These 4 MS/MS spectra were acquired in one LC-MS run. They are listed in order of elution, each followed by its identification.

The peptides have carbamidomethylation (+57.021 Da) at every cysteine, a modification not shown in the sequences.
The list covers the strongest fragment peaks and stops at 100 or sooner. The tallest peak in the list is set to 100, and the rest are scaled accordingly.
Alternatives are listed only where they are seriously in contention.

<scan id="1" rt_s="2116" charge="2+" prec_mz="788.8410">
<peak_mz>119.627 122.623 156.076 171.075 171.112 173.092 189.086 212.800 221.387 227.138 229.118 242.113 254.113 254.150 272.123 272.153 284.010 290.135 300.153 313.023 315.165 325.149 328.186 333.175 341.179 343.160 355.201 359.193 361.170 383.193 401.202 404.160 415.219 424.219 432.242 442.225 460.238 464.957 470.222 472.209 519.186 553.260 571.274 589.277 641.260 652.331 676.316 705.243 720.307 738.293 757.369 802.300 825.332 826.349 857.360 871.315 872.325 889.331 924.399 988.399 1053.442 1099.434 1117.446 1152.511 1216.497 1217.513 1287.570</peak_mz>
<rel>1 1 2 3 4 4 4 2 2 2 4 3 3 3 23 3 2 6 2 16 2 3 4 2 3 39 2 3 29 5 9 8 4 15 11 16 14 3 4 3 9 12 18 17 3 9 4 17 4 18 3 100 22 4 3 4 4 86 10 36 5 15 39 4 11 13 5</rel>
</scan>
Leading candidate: TSTAVEVSPGEDM(+15.99)TH
Assignment confidence: firm, 99%
Modifications: oxidation on M13; Explained intensity: 80%; Protein: Serine/threonine-protein kinase ULK4 (ULK4, Q96C45)
Peak assignments: {"156.08": "y(1)", "171.08": "b(2)-H2O", "171.11": "internal AV", "173.09": "internal TA", "189.09": "b(2)", "229.12": "internal VE", "242.11": "internal SPG", "272.12": "b(3)-H2O", "290.14": "b(3)", "300.15": "internal AVE", "328.19": "internal VEV", "333.18": "a(4)", "341.18": "internal VSPG", "343.16": "b(4)-H2O", "359.19": "internal STAV", "361.17": "b(4)", "401.20": "internal TAVE", "404.16": "y(3)", "415.22": "internal VEVS", "432.24": "a(5)", "442.23": "b(5)-H2O", "460.24": "b(5)", "519.19": "y(4)", "571.27": "b(6)-H2O", "589.28": "b(6)", "705.24": "y(6)", "757.37": "b(8)-H2O", "802.30": "y(7)", "825.33": "y(8)-CH4SO", "871.32": "y(8)-H2O", "889.33": "y(8)", "924.40": "y(9)-CH4SO", "988.40": "y(9)", "1053.44": "y(10)-CH4SO", "1099.43": "y(10)-H2O", "1117.45": "y(10)", "1152.51": "y(11)-CH4SO", "1216.50": "y(11)", "1287.57": "y(12)"}

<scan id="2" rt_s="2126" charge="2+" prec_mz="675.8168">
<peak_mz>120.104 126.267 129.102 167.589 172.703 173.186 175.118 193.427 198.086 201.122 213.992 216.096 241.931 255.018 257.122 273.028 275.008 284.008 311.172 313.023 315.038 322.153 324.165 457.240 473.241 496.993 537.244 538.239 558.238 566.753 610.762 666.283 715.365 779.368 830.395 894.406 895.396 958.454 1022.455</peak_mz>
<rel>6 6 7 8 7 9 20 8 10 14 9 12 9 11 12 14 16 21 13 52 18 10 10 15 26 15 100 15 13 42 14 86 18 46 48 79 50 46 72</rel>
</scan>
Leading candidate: LSQQDLESQM(+15.99)R
Assignment confidence: firm, 99%
Modifications: oxidation on M10; Explained intensity: 65%; Protein: Serine/threonine-protein kinase ULK4 (ULK4, Q96C45)
Peak assignments: {"175.12": "y(1)", "198.09": "internal SQ-H2O", "201.12": "b(2)", "216.10": "internal SQ", "257.12": "internal QQ", "311.17": "b(3)-H2O", "322.15": "y(2)", "457.24": "b(4)", "537.24": "y(4)", "566.75": "y(9)-H2O++", "610.76": "y(10)-NH3++", "666.28": "y(5)", "779.37": "y(6)", "830.40": "y(7)-CH4SO", "894.41": "y(7)", "958.45": "y(8)-CH4SO", "1022.46": "y(8)"}

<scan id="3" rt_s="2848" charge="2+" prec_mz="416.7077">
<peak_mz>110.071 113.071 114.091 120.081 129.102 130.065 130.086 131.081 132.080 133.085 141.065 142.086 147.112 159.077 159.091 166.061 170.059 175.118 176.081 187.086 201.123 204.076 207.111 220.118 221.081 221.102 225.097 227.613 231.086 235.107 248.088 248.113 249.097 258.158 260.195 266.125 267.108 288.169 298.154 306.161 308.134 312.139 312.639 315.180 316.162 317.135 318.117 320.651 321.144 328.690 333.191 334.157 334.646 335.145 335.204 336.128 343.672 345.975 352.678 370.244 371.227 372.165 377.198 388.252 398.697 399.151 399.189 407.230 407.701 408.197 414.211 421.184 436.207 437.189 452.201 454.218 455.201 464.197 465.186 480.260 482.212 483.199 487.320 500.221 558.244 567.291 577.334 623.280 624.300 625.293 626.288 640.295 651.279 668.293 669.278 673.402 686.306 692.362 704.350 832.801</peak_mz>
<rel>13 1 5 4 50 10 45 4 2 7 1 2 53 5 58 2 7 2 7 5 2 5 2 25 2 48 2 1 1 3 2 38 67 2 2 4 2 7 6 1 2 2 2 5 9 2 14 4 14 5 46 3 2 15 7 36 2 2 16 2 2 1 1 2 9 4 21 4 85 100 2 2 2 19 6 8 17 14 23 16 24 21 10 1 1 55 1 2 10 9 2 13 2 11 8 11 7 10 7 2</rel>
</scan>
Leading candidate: QHSFWK
Assignment confidence: firm, 98%
Modifications: none; Explained intensity: 65%; Protein: Serine/threonine-protein kinase ULK4 (ULK4, Q96C45)
Peak assignments: {"110.07": "imm. H", "120.08": "imm. F", "129.10": "y(1)-H2O", "130.09": "y(1)-NH3", "147.11": "y(1)", "159.09": "imm. W", "207.11": "internal SF-CO", "225.10": "internal HS", "235.11": "internal SF", "248.11": "b(2)-H2O", "249.10": "b(2)-NH3", "266.13": "b(2)", "315.18": "y(2)-H2O", "316.16": "y(2)-NH3", "333.19": "y(2)", "334.65": "b(5)-H2O++", "335.15": "b(3)-H2O", "336.13": "b(3)-NH3", "343.67": "y(5)-H2O++", "352.68": "y(5)++", "372.17": "internal HSF", "407.70": "precursor-H2O++", "408.20": "precursor-NH3++", "421.18": "internal SFW", "480.26": "y(3)", "482.21": "b(4)-H2O", "483.20": "b(4)-NH3", "500.22": "b(4)", "558.24": "internal HSFW", "567.29": "y(4)", "668.29": "b(5)-H2O", "669.28": "b(5)-NH3", "686.31": "b(5)", "704.35": "y(5)"}

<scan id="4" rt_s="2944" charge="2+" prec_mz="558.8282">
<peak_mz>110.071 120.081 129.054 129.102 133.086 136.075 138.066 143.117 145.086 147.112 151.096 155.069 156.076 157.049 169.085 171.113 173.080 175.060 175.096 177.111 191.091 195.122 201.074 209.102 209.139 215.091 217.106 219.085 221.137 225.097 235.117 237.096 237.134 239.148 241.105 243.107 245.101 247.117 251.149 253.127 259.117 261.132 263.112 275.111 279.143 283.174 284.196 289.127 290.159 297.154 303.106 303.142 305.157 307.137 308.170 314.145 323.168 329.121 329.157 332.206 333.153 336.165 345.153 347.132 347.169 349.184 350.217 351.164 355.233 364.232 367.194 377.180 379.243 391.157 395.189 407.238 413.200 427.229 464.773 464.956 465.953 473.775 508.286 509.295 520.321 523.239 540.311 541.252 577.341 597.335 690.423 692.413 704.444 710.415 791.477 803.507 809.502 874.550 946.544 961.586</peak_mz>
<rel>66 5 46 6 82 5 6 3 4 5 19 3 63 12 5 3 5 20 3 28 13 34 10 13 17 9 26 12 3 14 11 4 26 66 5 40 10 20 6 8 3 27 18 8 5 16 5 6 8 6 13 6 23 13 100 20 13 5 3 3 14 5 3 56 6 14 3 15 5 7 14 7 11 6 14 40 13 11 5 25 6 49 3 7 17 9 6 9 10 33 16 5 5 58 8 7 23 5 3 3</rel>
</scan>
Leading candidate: VAHVIGLLASH
Assignment confidence: firm, 99%
Modifications: none; Explained intensity: 40%; Protein: Serine/threonine-protein kinase ULK4 (ULK4, Q96C45)
Peak assignments: {"110.07": "imm. H", "138.07": "y(1)-H2O", "143.12": "a(2)", "156.08": "y(1)", "171.11": "b(2)", "225.10": "y(2)-H2O", "243.11": "y(2)", "284.20": "internal IGL", "290.16": "b(3)-H2O", "308.17": "b(3)", "314.15": "y(3)", "350.22": "internal HVI", "355.23": "internal GLLA", "379.24": "a(4)", "407.24": "b(4)", "427.23": "y(4)", "464.77": "y(9)-H2O++", "473.78": "y(9)++", "509.30": "y(10)++", "520.32": "b(5)", "540.31": "y(5)", "577.34": "b(6)", "597.34": "y(6)", "690.42": "b(7)", "692.41": "y(7)-H2O", "710.42": "y(7)", "791.48": "y(8)-H2O", "803.51": "b(8)", "874.55": "b(9)", "946.54": "y(9)", "961.59": "b(10)"}

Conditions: The sample was obtained from Homo sapiens. Peptides were fragmented with HCD.